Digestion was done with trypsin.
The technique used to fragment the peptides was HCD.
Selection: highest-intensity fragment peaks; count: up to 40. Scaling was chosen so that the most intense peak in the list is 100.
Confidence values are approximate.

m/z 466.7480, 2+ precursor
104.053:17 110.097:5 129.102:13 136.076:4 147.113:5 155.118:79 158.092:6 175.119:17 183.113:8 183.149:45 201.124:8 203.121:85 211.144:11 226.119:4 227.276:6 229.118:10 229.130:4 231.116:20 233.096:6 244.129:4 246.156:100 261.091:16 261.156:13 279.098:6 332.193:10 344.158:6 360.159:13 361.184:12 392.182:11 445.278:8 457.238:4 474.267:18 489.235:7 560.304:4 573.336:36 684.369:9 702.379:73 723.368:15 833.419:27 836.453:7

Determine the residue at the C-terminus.
Arginine [R].

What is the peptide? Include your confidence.
- VMEVIDAR, probability 99%

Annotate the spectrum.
{"y1 +R": 175.119, "y2 +A": 246.156, "y3 +D": 361.184, "y4 +I": 474.267, "y5 +V": 573.336, "y6 +E": 702.379, "y7 +M": 833.419, "b2 +VM": 231.116, "b3 +E": 360.159, "y1-17": 158.092, "y2-17": 229.130, "y3-17": 344.158, "y4-17": 457.238, "y6-18": 684.369, "a2": 203.121, "int. EV-28": 201.124, "int. EV": 229.118, "int. ME-28": 233.096, "int. ME": 261.091, "immonium M": 104.053}

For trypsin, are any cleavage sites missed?
There are none.

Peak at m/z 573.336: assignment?
It is y5 at m/z 573.336: the last 5 residues (VIDAR), charge 1+.